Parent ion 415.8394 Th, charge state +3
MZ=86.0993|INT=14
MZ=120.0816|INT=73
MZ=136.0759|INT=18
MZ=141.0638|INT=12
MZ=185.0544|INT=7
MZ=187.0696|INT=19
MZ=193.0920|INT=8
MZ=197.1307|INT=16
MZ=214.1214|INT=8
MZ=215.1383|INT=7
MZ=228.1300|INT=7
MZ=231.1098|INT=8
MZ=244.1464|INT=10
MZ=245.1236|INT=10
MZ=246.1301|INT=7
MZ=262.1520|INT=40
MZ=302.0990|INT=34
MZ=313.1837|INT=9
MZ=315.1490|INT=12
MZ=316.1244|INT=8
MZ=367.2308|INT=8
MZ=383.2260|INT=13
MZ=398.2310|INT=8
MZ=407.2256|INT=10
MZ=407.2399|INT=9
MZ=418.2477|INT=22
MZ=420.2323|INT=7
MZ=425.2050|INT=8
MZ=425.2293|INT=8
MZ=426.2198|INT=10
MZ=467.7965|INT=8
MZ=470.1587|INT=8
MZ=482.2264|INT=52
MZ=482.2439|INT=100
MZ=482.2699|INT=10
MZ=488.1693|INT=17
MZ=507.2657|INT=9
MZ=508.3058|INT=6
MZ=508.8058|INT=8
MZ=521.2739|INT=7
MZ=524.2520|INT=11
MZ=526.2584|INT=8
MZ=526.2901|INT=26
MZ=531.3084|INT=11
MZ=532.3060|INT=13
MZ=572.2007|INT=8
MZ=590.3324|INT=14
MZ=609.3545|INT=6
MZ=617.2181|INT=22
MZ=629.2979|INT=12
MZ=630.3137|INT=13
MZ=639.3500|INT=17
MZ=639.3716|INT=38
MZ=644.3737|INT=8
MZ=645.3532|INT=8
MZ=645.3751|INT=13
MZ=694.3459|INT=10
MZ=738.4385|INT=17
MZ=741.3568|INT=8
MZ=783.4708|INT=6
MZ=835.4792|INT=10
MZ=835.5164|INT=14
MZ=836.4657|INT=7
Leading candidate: ADDADEFGYSR
Certainty: 0.99
Modifications: none | Formula: C52H72N14O22 | Monoisotopic mass: 1244.4946 Da | Precursor error: +1.5 ppm | Bonds covered: 6 of 10 | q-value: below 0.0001 | From protein: Staphylococcal nuclease domain-containing protein 1 (SND1, Q7KZF4) | Location: 900-910 | Organism: Homo sapiens | Order not fixed by the main ion series: A1-D2, A4-D5, G8-Y9, S10-R11
Peaks accounted for: 120.08 = immonium F | 136.08 = immonium Y | 187.07 = b2 | 245.12 = y2-NH3 | 262.15 = y2 | 302.10 = b3 | 470.16 = b5-H2O | 482.24 = y4 | 488.17 = b5 | 629.30 = y5

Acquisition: Species of origin: Homo sapiens. iPSC (585A1) protein digest analysed without prefractionation on a 2-m monolithic silica C18 capillary column, TripleTOF 5600; searched with ProteinPilot, X!Tandem and Comet against UniProt/Swiss-Prot human, 1% FDR. Experimental condition: strain: 585A1 induced pluripotent stem cell line; material: cells. Digested with trypsin. The mass spectrometer was TripleTOF 5600.